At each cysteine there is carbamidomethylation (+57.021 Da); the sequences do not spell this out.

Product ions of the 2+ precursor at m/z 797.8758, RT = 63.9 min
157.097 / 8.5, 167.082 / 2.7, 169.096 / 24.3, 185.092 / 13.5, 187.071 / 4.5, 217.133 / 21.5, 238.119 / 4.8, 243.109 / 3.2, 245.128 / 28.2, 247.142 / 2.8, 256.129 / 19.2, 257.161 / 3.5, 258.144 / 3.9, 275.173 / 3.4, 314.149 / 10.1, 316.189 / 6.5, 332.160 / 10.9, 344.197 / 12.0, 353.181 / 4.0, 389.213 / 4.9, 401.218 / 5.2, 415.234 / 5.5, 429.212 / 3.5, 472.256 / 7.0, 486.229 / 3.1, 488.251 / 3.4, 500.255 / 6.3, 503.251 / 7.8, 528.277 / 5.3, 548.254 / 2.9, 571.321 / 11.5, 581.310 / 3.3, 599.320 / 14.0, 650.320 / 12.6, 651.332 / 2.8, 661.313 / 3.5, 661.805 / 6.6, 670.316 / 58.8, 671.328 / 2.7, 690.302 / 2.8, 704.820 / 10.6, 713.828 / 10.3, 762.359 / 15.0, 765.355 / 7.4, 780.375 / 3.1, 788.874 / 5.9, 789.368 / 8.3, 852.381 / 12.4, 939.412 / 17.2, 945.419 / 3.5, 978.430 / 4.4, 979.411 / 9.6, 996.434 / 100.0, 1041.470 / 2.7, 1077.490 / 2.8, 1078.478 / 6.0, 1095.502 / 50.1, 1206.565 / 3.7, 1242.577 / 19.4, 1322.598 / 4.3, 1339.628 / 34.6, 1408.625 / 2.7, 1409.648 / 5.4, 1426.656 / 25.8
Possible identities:
* APSPFVGSSDFNNQK	0.99
Calculated mass: 1593.7423 Da
Mass error: -3.3 ppm
Explained intensity: 95%
Bonds covered: 13 of 14
Order not fixed by the main ion series: Q14-K15
Peak identities: {"internal VG": 157.097, "internal PS-H2O": 167.082, "b2": 169.096, "internal PS": 185.092, "internal PF-CO": 217.133, "b3-H2O": 238.119, "internal NQ": 243.109, "internal PF": 245.128, "internal FV": 247.142, "b3": 256.129, "y2-H2O": 257.161, "y2-NH3": 258.144, "y2": 275.173, "internal SPF-H2O": 314.149, "internal SPF": 332.160, "internal PFV": 344.197, "b4": 353.181, "y3": 389.213, "internal PFVG": 401.218, "internal PSPF": 429.212, "a5": 472.256, "y4-NH3": 486.229, "internal PFVGS": 488.251, "b5": 500.255, "y4": 503.251, "internal PSPFV": 528.277, "y10^2+": 548.254, "a6": 571.321, "b6-H2O": 581.310, "b6": 599.320, "y5": 650.320, "y12-H2O^2+": 661.313, "y12-NH3^2+": 661.805, "y12^2+": 670.316, "y13-H2O^2+": 704.820, "y13^2+": 713.828, "y14^2+": 762.359, "y6": 765.355, "prec-H2O^2+": 788.874, "prec-NH3^2+": 789.368, "y7": 852.381, "y8": 939.412, "b10": 945.419, "y9-H2O": 978.430, "y9-NH3": 979.411, "y9": 996.434, "y10-H2O": 1077.490, "y10-NH3": 1078.478, "y10": 1095.502, "y11": 1242.577, "y12-NH3": 1322.598, "y12": 1339.628, "y13-H2O": 1408.625, "y13-NH3": 1409.648, "y13": 1426.656}

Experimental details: Source organism: Cricetulus griseus. Sample conditions: strain: CHO-K1 (monoclonal antibody producing); material: cells; medium: SFM-II; treatment: temperature shift to 31 °C. Proteins were digested with trypsin. The spectra come from Orbitrap Eclipse, and fragmentation was by HCD.